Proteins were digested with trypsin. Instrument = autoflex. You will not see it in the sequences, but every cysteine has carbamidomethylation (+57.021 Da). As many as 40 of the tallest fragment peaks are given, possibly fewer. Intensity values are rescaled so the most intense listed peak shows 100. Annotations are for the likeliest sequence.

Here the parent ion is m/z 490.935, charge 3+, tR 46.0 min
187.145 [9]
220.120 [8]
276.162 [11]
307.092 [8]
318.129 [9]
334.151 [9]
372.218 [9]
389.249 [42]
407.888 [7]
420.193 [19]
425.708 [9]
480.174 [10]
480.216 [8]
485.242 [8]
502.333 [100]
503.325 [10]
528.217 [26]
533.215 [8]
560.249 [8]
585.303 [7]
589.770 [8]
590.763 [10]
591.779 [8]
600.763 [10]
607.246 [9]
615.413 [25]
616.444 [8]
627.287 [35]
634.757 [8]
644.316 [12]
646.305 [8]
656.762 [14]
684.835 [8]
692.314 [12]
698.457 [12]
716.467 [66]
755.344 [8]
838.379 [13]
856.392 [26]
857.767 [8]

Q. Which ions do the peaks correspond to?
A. 276.162 y2 +TR, 389.249 y3 +L, 502.333 y4 +L, 615.413 y5 +L, 716.467 y6 +T, 528.217 b4, 627.287 b5 +V, 755.344 b6 +Q, 856.392 b7 +T, 485.242 b8 2+ +L, 372.218 y3-NH3, 698.457 y6-H2O, 838.379 b7-H2O, 480.216 int. QHDV

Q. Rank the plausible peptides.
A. FQHDVQTLLLTR [0.99]

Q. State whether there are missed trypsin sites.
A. No missed sites.

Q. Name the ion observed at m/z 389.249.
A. The ion y3 accounts for m/z 389.249: the last 3 residues (LTR), charge 1+.

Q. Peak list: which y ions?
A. y2, y3, y4, y5 and y6.

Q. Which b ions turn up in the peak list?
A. b4, b5, b6, b7 and b8.